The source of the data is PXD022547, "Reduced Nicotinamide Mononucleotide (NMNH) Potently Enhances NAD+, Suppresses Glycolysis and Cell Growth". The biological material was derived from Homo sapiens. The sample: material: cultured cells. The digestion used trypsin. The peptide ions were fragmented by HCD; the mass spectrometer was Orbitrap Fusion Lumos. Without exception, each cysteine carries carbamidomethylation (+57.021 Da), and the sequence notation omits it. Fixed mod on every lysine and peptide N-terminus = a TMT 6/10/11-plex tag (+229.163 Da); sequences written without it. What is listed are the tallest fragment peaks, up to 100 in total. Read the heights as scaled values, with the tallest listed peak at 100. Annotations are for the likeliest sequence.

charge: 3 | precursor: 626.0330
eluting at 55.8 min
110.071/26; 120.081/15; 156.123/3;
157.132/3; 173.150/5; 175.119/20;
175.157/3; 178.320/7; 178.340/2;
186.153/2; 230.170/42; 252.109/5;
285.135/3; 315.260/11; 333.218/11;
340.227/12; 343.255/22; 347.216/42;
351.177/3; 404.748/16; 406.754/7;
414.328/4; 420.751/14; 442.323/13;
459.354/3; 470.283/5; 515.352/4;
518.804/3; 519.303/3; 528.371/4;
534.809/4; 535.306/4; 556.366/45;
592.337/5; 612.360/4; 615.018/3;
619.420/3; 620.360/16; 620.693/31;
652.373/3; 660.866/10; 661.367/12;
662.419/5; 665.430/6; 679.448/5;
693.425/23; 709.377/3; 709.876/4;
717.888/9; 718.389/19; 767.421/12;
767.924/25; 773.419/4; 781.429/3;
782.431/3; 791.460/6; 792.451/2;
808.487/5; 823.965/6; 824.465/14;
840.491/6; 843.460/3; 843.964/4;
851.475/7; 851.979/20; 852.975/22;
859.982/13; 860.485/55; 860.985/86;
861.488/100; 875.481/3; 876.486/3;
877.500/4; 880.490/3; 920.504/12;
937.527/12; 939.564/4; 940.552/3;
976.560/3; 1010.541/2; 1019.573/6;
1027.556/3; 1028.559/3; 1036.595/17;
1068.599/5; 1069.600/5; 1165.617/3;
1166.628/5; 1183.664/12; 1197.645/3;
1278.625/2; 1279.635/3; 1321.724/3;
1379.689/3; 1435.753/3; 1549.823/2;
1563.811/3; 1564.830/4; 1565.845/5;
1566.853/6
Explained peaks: 175.119: y(1)+ +R | 679.448: y(3)+ +FK | 340.227: y(3)++ | 808.487: y(4)+ +E | 404.748: y(4)++ | 937.527: y(5)+ +E | 1036.595: y(6)+ +V | 518.804: y(6)++ | 1183.664: y(7)+ +F | 592.337: y(7)++ | 660.866: y(8)++ +H | 717.888: y(9)++ +N | 767.421: y(10)++ +V | 343.255: b(1)+ +L | 442.323: b(2)+ +V | 556.366: b(3)+ +N | 693.425: b(4)+ +H | 347.216: b(4)++ | 840.491: b(5)+ +F | 420.751: b(5)++ | 939.564: b(6)+ +V | 470.283: b(6)++ | 1068.599: b(7)+ +E | 534.809: b(7)++ | 1197.645: b(8)+ +E | 515.352: y(2)-NH3+ | 662.419: y(3)-NH3+ | 791.460: y(4)-NH3+ | 920.504: y(5)-NH3+ | 1019.573: y(6)-NH3+ | 1166.628: y(7)-NH3+ | 709.377: y(9)-NH3++ | 315.260: a(1)+ | 414.328: a(2)+ | 528.371: a(3)+ | 665.430: a(4)+ | 620.360: p-NH3+++ | 252.109: int. NH | 285.135: int. HF | 351.177: int. VNH | 110.071: Imm-H | 120.081: Imm-F | 230.170: tag ion | 519.303: y(6)++ isotope | 535.306: b(7)++ isotope | 620.693: p-NH3+++ isotope | 661.367: y(8)++ isotope | 709.876: y(9)-NH3++ isotope | 1069.600: b(7)+ isotope
Likeliest peptide: LVNHFVEEFKR [confident, 99%]
Elemental formula: C82[13C]8H140N20[15N]2O21 | Precursor error: -0.0 ppm | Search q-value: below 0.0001 | From protein: Heat shock 70 kDa protein 1A (HSPA1A, P0DMV8) | Species: Homo sapiens | Neutral mass: 1875.077 Da | Residues whose order the peaks leave open: F9-K10